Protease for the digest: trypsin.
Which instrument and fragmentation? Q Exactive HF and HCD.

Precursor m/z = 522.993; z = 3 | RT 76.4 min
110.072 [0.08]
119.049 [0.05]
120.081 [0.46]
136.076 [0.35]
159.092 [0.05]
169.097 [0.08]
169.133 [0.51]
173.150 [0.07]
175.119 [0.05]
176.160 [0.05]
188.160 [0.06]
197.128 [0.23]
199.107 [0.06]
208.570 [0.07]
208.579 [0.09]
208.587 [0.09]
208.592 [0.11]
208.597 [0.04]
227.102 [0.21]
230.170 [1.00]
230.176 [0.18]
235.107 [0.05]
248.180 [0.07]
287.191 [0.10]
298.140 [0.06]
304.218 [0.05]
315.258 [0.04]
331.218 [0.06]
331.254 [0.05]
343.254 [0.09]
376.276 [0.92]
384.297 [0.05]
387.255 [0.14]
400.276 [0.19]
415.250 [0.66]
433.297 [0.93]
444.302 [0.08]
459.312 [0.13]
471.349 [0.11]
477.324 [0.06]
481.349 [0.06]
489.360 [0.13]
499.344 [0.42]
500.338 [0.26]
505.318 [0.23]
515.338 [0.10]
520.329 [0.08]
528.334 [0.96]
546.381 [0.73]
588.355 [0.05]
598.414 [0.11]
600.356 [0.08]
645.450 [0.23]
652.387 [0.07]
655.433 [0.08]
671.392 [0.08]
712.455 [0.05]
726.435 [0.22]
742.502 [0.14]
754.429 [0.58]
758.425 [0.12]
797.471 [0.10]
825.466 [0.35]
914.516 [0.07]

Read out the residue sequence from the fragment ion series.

A precursor at m/z 522.993 with charge 3+ means a neutral mass of 1565.957 Da.

y ladder as read from the C-terminus, with water plus a proton (19.018) as the base:
y1 376.276: +357.258 = K(+229.16)
y2 433.297: +57.021 = G
y3 546.381: +113.084 = L/I
y4 645.450: +99.069 = V
y5 742.502: +97.052 = P
From the end of the y ladder to the whole peptide (MH+): 824.46 = an open gap

With a proton (1.007) as the starting point, the b ladder from the N-terminus reads:
b1 287.191: +286.184 = G with the terminal +229.16
b2 415.250: +128.059 = Q
b3 528.334: +113.084 = L/I
b5 754.429: +226.095 = a gap consistent with E + P
b6 825.466: +71.037 = A

These steps get as far as (+229.16)-GQL[gap 226.095]APVLGK(+229.16), leaving the gaps open. I and L are not distinguished.

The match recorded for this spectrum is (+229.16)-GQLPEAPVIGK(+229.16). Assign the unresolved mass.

Gap 226.095 -> PE (226.095)
Peptide mass: 1565.955 Da (calculated).

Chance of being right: 0.99
Peak annotations:
376.276,y1
433.297,y2
546.381,y3
645.450,y4
742.502,y5
287.191,b1
415.250,b2
528.334,b3
754.429,b5
825.466,b6
387.255,a2
500.338,a3
726.435,a5
797.471,a6
169.097,int AP
169.133,int PV-28
197.128,int PV
199.107,int PE-28
227.102,int PE
298.140,int PEA
230.170,intact tag
Looks chimeric with: (+229.16)-IGVVGGSDFEK(+229.16), charge 3, m/z 522.64; its peaks: b2 400.276, b3 499.344, y2 505.318, b4 598.414, y3 652.387, b5 655.433, b6 712.455, b8 914.516